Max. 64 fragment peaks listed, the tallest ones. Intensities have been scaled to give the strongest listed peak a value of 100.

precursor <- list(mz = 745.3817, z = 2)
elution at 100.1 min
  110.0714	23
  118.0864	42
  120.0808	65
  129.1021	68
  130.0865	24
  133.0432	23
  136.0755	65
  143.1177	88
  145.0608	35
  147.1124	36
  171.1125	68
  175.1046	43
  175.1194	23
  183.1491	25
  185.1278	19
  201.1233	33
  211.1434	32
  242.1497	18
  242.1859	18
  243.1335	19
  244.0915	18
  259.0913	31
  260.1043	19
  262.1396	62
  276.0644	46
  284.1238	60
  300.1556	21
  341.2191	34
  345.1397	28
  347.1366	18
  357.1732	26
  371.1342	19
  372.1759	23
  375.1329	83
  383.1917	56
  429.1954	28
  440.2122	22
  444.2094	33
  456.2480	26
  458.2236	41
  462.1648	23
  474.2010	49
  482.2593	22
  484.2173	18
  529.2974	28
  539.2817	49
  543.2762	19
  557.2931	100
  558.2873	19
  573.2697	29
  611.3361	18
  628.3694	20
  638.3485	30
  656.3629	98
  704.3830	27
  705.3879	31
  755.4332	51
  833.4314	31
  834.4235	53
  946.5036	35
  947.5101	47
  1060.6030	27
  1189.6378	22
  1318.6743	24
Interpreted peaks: 118.0864 y1; 133.0432 C(cam) immonium; 201.1233 b2; 242.1497 int GAL; 244.0915 int DGA; 262.1396 y3; 341.2191 int GALV; 345.1397 int TDGA; 347.1366 int C(cam)VS; 375.1329 int VDC(cam); 444.2094 b5; 462.1648 int DC(cam)VS; 474.2010 int VVDC(cam); 529.2974 a6; 539.2817 b6-H2O; 557.2931 b6; 628.3694 a7; 638.3485 b7-H2O; 656.3629 b7; 755.4332 b8
Assignment: VTDGALVVVDC(cam)VSGV
Certainty: 99%
PTMs: carbamidomethylation on C11
Precursor mass error: -0.4 ppm
Intensity explained: 36%
From protein: Elongation factor 2 (Eef2, P58252)
Position in protein: 121-135
Species: Mus musculus
Measured neutral mass: 1488.749 Da
Specificity: one end was not made by the enzyme
Stretches of unproven order: V1-T2, D3-A5, V9-V12, S13-G14

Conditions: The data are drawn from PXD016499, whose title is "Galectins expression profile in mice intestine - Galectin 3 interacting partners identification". The sample derives from Mus musculus. Sample details: strain: C57BL/6; material: jejunum enterocytes. The protease used was trypsin. Fragmentation by HCD.